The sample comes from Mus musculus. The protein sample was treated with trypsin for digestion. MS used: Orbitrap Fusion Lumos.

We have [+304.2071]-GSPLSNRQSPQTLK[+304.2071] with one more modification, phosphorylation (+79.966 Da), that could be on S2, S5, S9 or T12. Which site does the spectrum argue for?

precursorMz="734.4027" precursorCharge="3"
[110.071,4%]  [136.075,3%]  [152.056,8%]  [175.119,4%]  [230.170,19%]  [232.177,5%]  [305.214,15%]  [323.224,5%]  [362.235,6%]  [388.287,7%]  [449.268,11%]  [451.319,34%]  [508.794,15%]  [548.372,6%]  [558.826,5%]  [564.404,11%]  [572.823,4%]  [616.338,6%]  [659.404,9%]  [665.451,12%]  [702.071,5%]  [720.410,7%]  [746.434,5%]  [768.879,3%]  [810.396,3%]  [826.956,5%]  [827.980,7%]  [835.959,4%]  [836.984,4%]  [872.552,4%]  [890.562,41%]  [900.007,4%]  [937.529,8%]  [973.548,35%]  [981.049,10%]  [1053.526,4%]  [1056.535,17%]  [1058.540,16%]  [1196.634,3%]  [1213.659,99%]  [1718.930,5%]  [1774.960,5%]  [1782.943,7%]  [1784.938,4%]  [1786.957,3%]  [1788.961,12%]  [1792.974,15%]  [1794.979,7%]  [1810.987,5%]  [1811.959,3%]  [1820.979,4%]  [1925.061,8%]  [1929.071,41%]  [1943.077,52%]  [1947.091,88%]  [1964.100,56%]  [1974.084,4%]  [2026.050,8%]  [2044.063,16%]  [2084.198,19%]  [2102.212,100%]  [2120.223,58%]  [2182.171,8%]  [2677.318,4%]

The location is S9: [+304.2071]-GSPLSNRQS[+79.9663]PQTLK[+304.2071]. What is seen for y3 at 665.451, b11++ at 768.879 and y5 at 890.562 fits S9 and does not fit T12. A fit to b7++ at 508.794, b8++ at 572.823 and b5 at 746.434 is obtained with S9 and not with S5. The ion evidence from b2 at 449.268, b7++ at 508.794 and b4 at 659.404 matches a modified S9 and not a modification on S2.

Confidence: very strong, 99%
Assignments: [(305.21, "tag ion"), (362.24, "b1"), (449.27, "b2"), (451.32, "y1"), (508.79, "b7++"), (564.40, "y2"), (572.82, "b8++"), (659.40, "b4"), (665.45, "y3"), (746.43, "b5"), (768.88, "b11++"), (810.40, "b12-H2O++"), (826.96, "b13-H3PO4++"), (827.98, "y12-H3PO4++"), (872.55, "y5-H2O"), (890.56, "y5"), (1213.66, "b9-H3PO4")]